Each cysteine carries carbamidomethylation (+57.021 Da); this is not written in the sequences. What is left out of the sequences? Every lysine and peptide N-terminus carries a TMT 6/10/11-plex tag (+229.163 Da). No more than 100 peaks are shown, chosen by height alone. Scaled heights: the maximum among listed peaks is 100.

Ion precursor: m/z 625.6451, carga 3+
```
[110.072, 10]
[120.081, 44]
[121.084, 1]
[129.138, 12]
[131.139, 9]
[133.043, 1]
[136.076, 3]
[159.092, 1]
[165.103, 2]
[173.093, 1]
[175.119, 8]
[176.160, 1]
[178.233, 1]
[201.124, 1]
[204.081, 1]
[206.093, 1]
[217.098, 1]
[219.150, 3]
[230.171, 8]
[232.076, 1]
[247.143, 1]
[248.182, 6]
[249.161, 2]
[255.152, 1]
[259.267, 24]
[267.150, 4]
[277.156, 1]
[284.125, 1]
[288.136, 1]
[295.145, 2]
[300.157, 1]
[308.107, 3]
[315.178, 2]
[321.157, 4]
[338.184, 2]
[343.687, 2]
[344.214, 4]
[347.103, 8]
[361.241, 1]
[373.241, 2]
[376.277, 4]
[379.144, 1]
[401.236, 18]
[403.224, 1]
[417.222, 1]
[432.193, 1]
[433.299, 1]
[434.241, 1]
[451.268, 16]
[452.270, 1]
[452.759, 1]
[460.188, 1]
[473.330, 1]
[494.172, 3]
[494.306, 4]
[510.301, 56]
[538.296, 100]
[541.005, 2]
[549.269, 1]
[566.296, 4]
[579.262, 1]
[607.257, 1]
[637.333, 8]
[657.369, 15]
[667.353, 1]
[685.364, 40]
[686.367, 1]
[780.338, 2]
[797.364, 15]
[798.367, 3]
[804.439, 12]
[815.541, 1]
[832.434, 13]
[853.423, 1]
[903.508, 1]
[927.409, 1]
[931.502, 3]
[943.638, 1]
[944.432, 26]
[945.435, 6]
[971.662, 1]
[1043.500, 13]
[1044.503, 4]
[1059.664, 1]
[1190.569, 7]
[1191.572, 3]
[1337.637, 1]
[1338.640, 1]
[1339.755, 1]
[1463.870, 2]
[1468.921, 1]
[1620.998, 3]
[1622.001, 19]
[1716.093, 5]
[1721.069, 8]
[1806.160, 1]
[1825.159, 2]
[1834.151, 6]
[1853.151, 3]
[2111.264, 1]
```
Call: NGHFFVFCADLYR, confident
PTMs: only the fixed ones; Chemical formula: C85[13C]4H124N21[15N]O21S; Precursor error: -0.1 ppm; Bonds covered: 12 of 12; Source protein: FMN reductase (NADPH) (nfrA1, P39605); Organism: Bacillus subtilis; Residues whose order the peaks leave open: none
Labelled peaks: {"110.072": "imm(H)", "120.081": "imm(F)", "121.084": "imm(F) M+1", "129.138": "reporter ion", "131.139": "reporter ion", "133.043": "imm(C(cam))", "136.076": "imm(Y)", "175.119": "y1+", "204.081": "int(CA-CO)", "219.150": "int(FV-CO)", "230.171": "cleaved tag", "232.076": "int(CA)", "247.143": "int(FV)", "249.161": "int(LY-CO)", "267.150": "int(FF-CO)", "277.156": "int(LY)", "295.145": "int(FF)", "300.157": "int(ADL)", "308.107": "int(FC)", "321.157": "y2-NH3+", "338.184": "y2+", "344.214": "b1+", "347.103": "int(CAD)", "373.241": "a2+", "379.144": "int(FCA)", "401.236": "b2+", "434.241": "y3-NH3+", "451.268": "y3+", "452.270": "y3+ M+1", "460.188": "int(CADL)", "494.172": "int(FCAD)", "510.301": "a3+", "538.296": "b3+", "549.269": "y4-NH3+", "566.296": "y4+", "637.333": "y5+", "657.369": "a4+", "667.353": "b4-H2O+", "685.364": "b4+", "686.367": "b4+ M+1", "780.338": "y6-NH3+", "797.364": "y6+", "798.367": "y6+ M+1", "804.439": "a5+", "832.434": "b5+", "903.508": "a6+", "927.409": "y7-NH3+", "931.502": "b6+", "944.432": "y7+", "945.435": "y7+ M+1", "1043.500": "y8+", "1044.503": "y8+ M+1", "1190.569": "y9+", "1191.572": "y9+ M+1", "1337.637": "y10+", "1338.640": "y10+ M+1"}

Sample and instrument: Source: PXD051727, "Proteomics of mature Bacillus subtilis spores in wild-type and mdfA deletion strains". The sample material stems from Bacillus subtilis PY79. The sample: strain: PY79; material: mature spores; extract: high pH reversed-phase peptide fraction; fraction: 7. Digest: trypsin. The mass spectrometer was Orbitrap Fusion.